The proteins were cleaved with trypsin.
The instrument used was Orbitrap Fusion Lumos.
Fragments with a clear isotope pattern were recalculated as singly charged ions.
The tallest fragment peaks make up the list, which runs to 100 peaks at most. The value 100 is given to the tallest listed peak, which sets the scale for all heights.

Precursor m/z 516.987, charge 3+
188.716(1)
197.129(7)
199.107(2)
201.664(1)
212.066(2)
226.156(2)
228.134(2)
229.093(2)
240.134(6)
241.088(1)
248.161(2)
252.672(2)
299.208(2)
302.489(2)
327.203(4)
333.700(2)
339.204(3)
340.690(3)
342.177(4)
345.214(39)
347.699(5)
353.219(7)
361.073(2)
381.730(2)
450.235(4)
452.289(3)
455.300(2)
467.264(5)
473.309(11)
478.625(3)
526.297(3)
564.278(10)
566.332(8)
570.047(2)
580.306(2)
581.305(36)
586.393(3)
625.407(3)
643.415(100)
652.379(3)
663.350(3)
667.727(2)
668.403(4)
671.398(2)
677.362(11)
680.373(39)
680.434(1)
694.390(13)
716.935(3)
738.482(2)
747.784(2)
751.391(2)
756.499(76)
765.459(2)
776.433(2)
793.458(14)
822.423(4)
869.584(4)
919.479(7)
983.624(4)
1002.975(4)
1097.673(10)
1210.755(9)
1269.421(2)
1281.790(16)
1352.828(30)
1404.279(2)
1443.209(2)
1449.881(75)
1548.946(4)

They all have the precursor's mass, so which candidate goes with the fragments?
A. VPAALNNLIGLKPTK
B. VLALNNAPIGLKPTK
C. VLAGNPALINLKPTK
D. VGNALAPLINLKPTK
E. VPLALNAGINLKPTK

A, that is, VPAALNNLIGLKPTK. Totals of matched b and y ions: 19 for A, 8 for B, 5 for C, 7 for D and 7 for E.

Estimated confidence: 0.99
Peak labels: y2 248.161, y3 345.214, y4 473.309, y5 586.393, y6 643.415, y7 756.499, y8 869.584, y9 983.624, y10 1097.673, y11 1210.755, y12 1281.790, y13 1352.828, y14 1449.881, b2 197.129, b4 339.204, b5 452.289, b6 566.332, b7 680.373, b8 793.458, y3-H2O 327.203, y4-H2O 455.300, y6-H2O 625.407, y7-H2O 738.482, y13-NH3++ 668.403, y14-NH3++ 716.935, b7-NH3 663.350, b8-NH3 776.433, a7 652.379, a8 765.459, precursor 1548.946, internal-PT 199.107, internal-KP 226.156, internal-LN 228.134, internal-NN 229.093, internal-PAA 240.134, internal-GLK 299.208, internal-LNN 342.177, internal-PAAL 353.219, internal-PAALN 467.264, internal-PAALNN 581.305